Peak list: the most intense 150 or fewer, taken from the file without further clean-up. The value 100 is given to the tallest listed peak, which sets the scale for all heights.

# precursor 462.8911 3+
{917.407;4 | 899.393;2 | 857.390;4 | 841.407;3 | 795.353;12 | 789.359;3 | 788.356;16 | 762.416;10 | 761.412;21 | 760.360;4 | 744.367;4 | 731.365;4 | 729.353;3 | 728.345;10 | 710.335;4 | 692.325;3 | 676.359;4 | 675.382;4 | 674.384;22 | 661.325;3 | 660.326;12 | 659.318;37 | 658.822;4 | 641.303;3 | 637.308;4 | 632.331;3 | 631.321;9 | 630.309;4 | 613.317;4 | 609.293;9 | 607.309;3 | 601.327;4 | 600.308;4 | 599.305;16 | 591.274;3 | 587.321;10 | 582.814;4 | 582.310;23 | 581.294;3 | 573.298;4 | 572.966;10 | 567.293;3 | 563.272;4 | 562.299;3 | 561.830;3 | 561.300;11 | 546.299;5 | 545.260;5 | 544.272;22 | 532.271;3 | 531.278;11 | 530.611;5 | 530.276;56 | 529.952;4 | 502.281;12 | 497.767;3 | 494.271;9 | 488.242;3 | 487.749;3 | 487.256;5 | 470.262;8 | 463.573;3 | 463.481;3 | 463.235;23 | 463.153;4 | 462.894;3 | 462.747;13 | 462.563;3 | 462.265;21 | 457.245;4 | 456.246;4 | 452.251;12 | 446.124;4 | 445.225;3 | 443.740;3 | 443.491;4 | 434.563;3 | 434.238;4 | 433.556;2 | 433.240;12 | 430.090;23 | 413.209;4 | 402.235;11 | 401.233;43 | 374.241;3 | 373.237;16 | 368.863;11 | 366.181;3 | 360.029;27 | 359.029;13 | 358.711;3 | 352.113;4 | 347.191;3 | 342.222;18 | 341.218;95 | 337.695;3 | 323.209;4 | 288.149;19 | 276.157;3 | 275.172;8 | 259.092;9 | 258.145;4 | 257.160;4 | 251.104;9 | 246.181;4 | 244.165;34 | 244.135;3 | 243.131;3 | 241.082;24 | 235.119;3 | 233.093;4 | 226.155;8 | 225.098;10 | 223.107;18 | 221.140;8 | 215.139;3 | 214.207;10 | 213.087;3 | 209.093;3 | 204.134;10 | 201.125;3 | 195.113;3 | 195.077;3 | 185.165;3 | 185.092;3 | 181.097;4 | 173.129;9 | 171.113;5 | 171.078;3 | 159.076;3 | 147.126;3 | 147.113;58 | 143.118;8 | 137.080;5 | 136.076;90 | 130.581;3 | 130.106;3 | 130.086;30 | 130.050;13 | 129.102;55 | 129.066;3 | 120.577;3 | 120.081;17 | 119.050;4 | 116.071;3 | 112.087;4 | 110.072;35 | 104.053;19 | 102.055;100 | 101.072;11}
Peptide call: RMLEEEEEPPK
Confidence in the match: 0.99
Mods: none; Calculated mass: 1385.6497 Da; Precursor mass error: +1.3 ppm; Intensity explained: 47%; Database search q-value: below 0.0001; From protein: Histamine N-methyltransferase (Hnmt, Q91VF2); Protein positions: 126-136; Neutral mass: 1385.651 Da
Peak annotations: immonium E at 102.06, y3+ at 341.22, y1+ at 147.11, b4+ at 530.28, y1-H2O+ at 129.10, b3+ at 401.23, b5+ at 659.32, y2+ at 244.17, y1-NH3+ at 130.09, b2+ at 288.15, immonium M at 104.05, y3+ iso1 at 342.22, a3+ at 373.24, b6+ at 788.36, y5+ at 599.31, y4-H2O+ at 452.25, b5+ iso1 at 660.33, a4+ at 502.28, b3+ iso1 at 402.24, b4+ iso1 at 531.28, y6+ at 728.35, a5+ at 631.32, y2-H2O+ at 226.16, y4+ at 470.26, y3++ at 171.11, b7+ at 917.41, immonium R-NH3 at 112.09, y6-H2O+ at 710.34, y5+ iso1 at 600.31, y7+ at 857.39, y3-H2O+ at 323.21, b6+ iso1 at 789.36, y5-H2O+ at 581.29, b5-H2O+ at 641.30, y1-H2O+ iso1 at 130.11, b5+ iso2 at 661.33, a3+ iso1 at 374.24, y6+ iso1 at 729.35, precursor+++ at 462.89, b7-H2O+ at 899.39
Probably mixed in: YSLQSAAGK/2 at m/z 462.74, with y2+ at 204.13, b2+ at 251.10, y3+ at 275.17, y5+ at 433.24, y6+ at 561.30, y7+ at 674.38, y8+ at 761.41

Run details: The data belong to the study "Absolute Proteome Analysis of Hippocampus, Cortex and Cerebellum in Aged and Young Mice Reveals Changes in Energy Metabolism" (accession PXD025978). Species sampled: Mus musculus. The sample: strain: C57BL/10J; extract: SDS lysate, MED FASP LysC and trypsin digest. The digesting enzyme was trypsin. Fragmentation by HCD; spectra measured on Q Exactive HF.